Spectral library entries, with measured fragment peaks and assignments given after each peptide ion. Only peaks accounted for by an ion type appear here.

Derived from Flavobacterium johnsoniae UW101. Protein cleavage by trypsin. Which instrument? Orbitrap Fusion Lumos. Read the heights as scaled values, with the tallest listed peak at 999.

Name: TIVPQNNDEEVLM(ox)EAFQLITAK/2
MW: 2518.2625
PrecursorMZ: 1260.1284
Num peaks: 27
187.143 881 a2
198.123 176 int PQ-CO
215.138 950 b2
218.149 300 y2
226.118 713 int PQ
276.133 196 int FQ
277.084 183 int M(ox)E
319.196 999 y3
340.160 422 int PQN
348.120 126 int M(ox)EA
432.279 500 y4
454.202 221 int PQNN
545.362 398 y5
569.227 586 int PQNND
673.419 336 y6
698.268 240 int PQNNDE
820.486 391 y7
891.521 355 y8
1020.563 304 y9
1103.597 357 y10-CH4SO
1167.595 291 y10
1216.679 455 y11-CH4SO
1280.677 404 y11
1315.746 191 y12-CH4SO
1379.742 178 y12
1444.786 145 y13-CH4SO
1573.827 126 y14-CH4SO
Confidence: 99%